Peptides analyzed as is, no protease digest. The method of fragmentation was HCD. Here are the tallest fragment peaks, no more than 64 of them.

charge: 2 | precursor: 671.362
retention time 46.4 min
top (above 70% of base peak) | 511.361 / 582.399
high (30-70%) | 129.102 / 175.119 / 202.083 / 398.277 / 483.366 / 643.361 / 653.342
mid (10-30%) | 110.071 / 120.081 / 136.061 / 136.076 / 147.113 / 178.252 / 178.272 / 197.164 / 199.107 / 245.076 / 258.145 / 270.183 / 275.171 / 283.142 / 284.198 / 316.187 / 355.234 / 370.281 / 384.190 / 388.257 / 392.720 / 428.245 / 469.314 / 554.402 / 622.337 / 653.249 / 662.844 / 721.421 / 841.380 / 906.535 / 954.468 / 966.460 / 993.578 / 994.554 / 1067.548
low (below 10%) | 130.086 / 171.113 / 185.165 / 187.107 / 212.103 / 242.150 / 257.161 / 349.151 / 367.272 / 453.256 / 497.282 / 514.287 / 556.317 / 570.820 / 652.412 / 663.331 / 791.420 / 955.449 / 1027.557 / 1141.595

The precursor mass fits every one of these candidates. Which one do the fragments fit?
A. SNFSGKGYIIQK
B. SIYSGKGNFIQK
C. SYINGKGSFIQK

A
Matched b and y ions stand at 13 for A, 6 for B and 5 for C.

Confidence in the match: 0.99
Marked peaks: F immonium 120.081, y_1-H2O 129.102, y_1-NH3 130.086, Y immonium 136.076, y_1 147.113, b_2 202.083, y_2-H2O 257.161, y_2-NH3 258.145, y_2 275.171, b_3 349.151, internal IIQ 355.234, y_3 388.257, y_9^2 497.282, y_10^2 570.820, parent-NH3^2 662.844, y_6 721.421, b_8 841.380, y_8 906.535, b_9 954.468, y_9 993.578, b_10 1067.548